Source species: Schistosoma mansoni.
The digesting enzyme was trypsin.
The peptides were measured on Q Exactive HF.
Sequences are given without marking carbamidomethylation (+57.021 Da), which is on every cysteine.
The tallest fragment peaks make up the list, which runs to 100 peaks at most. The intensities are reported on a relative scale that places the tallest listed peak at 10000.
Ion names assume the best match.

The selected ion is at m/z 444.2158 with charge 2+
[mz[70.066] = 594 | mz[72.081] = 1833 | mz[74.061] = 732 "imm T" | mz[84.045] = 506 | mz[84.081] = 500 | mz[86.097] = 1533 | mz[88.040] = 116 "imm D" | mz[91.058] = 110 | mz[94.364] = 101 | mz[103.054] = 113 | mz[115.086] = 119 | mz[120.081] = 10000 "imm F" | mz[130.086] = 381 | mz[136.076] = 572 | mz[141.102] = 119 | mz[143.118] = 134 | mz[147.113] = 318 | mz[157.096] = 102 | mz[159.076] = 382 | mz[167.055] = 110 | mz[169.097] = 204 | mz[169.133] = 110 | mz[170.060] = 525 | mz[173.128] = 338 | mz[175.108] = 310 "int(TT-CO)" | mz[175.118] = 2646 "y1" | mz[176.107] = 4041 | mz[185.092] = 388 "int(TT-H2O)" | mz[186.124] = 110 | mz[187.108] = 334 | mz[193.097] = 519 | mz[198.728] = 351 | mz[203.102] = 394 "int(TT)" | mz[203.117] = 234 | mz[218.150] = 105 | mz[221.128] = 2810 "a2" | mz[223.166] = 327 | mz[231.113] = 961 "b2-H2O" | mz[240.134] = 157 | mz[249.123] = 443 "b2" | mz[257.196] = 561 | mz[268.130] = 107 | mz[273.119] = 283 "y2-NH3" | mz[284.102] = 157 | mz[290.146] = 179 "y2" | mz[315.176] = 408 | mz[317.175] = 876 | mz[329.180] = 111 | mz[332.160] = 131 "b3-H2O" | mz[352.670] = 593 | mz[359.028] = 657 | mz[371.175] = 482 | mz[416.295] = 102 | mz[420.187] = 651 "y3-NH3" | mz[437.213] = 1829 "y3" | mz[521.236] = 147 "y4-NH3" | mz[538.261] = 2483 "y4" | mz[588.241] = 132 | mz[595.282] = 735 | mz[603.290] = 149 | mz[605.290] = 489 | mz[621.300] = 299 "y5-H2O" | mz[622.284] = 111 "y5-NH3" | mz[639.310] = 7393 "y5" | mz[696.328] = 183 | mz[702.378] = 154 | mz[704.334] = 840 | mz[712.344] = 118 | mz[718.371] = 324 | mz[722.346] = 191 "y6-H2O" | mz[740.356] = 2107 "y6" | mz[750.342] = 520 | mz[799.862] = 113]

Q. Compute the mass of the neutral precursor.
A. Neutral mass: 886.417 Da; formula: (m/z − 1.00728) × 2.

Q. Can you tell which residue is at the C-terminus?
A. R, arginine.

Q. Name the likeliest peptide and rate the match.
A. FTTTFDR, high

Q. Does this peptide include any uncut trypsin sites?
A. None present.

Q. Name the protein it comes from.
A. Kettin/titin-related protein (A0A5K4F288), residues 464 to 470; it is shared, with other genes numbering 1.

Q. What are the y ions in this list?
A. y1, y2, y3, y4, y5 and y6.

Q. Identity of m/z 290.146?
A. The annotation at m/z 290.146 is y2, which stands for the last 2 residues (DR), charge 1+.